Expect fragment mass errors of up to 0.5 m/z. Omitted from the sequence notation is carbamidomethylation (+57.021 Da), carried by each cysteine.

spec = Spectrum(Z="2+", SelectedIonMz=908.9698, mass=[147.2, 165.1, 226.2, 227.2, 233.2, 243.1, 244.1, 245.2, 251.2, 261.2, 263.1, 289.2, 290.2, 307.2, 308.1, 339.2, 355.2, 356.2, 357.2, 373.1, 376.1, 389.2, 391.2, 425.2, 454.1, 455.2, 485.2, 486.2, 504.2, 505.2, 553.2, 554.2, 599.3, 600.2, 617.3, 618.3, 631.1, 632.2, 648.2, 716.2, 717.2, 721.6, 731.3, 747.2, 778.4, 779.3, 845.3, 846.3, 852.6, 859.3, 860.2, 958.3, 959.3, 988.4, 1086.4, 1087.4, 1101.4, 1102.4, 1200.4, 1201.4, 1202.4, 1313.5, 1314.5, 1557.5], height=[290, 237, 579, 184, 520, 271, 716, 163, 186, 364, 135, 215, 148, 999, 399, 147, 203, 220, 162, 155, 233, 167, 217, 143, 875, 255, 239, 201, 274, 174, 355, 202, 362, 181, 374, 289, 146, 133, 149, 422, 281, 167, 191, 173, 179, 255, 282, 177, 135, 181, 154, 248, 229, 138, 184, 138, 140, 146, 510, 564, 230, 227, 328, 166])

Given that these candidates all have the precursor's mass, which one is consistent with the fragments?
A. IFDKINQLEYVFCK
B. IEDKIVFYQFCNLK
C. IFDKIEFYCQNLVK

Choice A (IFDKINQLEYVFCK).

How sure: secure
Peak identities: 147.2 -> y1 | 233.2 -> a2 | 243.1 -> b2-H2O | 261.2 -> b2 | 289.2 -> y2-H2O | 307.2 -> y2 | 376.1 -> b3 | 454.1 -> y3 | 455.2 -> y3 isotope | 504.2 -> b4 | 553.2 -> y4 | 599.3 -> b5-H2O | 617.3 -> b5 | 716.2 -> y5 | 721.6 -> y11^2 | 731.3 -> b6 | 845.3 -> y6 | 846.3 -> y6 isotope | 852.6 -> y13^2 | 859.3 -> b7 | 958.3 -> y7 | 1086.4 -> y8 | 1087.4 -> y8 isotope | 1101.4 -> b9 | 1200.4 -> y9 | 1313.5 -> y10